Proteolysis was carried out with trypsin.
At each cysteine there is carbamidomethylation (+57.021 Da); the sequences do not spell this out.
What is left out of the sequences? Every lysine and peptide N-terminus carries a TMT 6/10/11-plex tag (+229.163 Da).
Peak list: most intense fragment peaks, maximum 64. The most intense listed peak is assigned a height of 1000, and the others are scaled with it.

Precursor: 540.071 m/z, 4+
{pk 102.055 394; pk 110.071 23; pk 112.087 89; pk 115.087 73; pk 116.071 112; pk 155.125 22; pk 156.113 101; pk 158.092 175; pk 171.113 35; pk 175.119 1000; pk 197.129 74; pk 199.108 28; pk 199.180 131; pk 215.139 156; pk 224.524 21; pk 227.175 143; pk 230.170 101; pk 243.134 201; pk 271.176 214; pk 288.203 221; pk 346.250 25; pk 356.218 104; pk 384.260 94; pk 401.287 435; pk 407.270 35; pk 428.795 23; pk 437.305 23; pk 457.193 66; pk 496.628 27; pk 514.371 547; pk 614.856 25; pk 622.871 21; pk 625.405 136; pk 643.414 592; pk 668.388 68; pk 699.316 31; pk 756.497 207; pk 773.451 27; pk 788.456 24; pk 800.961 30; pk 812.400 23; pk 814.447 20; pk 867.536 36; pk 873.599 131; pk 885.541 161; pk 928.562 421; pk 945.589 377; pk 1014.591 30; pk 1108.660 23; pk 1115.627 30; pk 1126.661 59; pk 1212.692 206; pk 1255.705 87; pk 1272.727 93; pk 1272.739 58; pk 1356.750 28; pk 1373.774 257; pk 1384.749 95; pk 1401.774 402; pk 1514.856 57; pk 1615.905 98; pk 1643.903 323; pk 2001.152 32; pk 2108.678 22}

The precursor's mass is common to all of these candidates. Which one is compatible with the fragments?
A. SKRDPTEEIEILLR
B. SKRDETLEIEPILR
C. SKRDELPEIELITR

It is A, SKRDPTEEIEILLR. Totals of matched b and y ions: 15 for A, 5 for B and 3 for C.

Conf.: 0.99
Peak labels:
- imm. E, 102.06
- imm. R-17, 112.09
- y1-17, 158.09
- internal PT-28, 171.11
- y1, 175.12
- internal PT, 199.11
- internal IL-28, 199.18
- internal EI-28, 215.14
- internal IL, 227.18
- intact tag, 230.17
- internal EI, 243.13
- y2-17, 271.18
- y2, 288.20
- internal IEI, 356.22
- y3-17, 384.26
- y3, 401.29
- b3-17^2, 407.27
- internal PTEE, 457.19
- y4, 514.37
- y5-18, 625.41
- y5, 643.41
- internal PTEEIE, 699.32
- y6, 756.50
- y7-18, 867.54
- y7, 885.54
- b4-17, 928.56
- b4, 945.59
- y8, 1014.59
- y9, 1115.63
- b6-17, 1126.66
- y10, 1212.69
- b7-17, 1255.71
- b7, 1272.73
- a8, 1373.77
- b8-17, 1384.75
- b8, 1401.77
- b9, 1514.86
- a10, 1615.91
- b10, 1643.90